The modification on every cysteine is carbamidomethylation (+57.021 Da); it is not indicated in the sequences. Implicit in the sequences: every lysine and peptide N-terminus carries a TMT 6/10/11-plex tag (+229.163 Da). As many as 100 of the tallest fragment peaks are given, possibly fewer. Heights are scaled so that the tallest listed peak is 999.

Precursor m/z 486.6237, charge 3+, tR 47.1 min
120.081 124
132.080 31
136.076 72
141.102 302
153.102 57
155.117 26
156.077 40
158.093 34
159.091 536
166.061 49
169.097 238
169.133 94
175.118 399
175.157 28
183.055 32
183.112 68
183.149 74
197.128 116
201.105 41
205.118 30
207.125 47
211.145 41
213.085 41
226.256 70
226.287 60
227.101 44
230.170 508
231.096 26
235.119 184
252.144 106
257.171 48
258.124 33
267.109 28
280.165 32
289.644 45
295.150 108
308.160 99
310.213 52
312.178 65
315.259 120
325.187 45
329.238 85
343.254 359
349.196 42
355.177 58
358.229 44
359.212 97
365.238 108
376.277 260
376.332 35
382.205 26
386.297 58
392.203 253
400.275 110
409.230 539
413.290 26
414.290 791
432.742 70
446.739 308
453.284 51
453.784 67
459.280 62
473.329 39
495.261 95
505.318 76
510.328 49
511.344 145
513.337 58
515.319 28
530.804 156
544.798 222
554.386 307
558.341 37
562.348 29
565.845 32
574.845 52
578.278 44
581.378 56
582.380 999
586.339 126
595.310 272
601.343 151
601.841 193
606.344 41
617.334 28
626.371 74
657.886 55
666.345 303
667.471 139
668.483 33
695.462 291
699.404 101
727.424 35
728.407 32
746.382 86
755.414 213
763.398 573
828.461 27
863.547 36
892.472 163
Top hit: LAPALPAWPHR (very high)
Formula: C67[13C]4H109N18[15N]O14 | Calculated mass: 1456.8506 Da | Error: -0.9 ppm | Intensity explained: 61% | Cleavages seen: 10 of 10 | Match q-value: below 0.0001 | Observed mass: 1456.849 Da
Peaks accounted for:
582.380 → b4+
414.290 → b2+
763.398 → y6+
409.230 → y3+
159.091 → imm W
230.170 → intact tag
175.118 → y1+
343.254 → b1+
554.386 → a4+
666.345 → y5+
141.102 → AP-CO internal
695.462 → b5+
595.310 → y4+
392.203 → y3-NH3+
169.097 → AP internal
235.119 → PH internal
511.344 → b3+
667.471 → a5+
315.259 → a1+
295.150 → y2-NH3+
183.149 → LP-CO internal
312.178 → y2+
355.177 → PAW internal
386.297 → a2+
207.125 → PH-CO internal
289.644 → y4-NH3++
578.278 → y4-NH3+
211.145 → LP internal
863.547 → b7+
158.093 → y1-NH3+
258.124 → AW internal
205.118 → y3++
382.205 → y6++

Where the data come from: The sample derives from Homo sapiens. Digest: trypsin. Instrument: Orbitrap Fusion; fragmentation: HCD.